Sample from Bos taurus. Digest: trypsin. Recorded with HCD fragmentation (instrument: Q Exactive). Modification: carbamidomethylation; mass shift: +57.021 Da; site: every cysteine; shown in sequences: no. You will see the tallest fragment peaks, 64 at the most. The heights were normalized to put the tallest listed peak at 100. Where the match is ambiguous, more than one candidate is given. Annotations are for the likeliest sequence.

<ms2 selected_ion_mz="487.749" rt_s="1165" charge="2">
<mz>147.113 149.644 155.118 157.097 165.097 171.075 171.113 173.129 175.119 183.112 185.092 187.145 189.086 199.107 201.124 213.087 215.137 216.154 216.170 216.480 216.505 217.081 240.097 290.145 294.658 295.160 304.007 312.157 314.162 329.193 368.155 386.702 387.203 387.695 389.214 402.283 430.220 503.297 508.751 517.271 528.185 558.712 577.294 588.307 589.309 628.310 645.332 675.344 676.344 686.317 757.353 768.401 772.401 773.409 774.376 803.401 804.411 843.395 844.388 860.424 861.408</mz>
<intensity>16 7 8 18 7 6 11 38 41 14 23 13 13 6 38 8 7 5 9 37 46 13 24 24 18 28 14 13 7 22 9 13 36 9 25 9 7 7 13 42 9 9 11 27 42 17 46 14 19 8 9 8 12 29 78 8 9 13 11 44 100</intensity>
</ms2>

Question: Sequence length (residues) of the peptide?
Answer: The peptide has 8 residues.

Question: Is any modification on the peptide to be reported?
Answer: The answer is no.

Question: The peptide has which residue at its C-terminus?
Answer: Arginine (R)

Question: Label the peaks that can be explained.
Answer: 175.119: y1 +R, 290.145: y2 +D, 389.214: y3 +V, 517.271: y4 +Q, 645.332: y5 +Q, 774.376: y6 +E, 387.695: y6^2+, 861.408: y7 +S, 201.124: b2 +LS, 628.310: y5-NH3, 314.162: y5-H2O^2+, 757.353: y6-NH3, 843.395: y7-H2O, 844.388: y7-NH3, 183.112: b2-H2O, 312.157: b3-H2O, 173.129: a2, 189.086: int SE-CO, 217.081: int SE

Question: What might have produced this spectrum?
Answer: LSEQQVDR [near certain, 99%]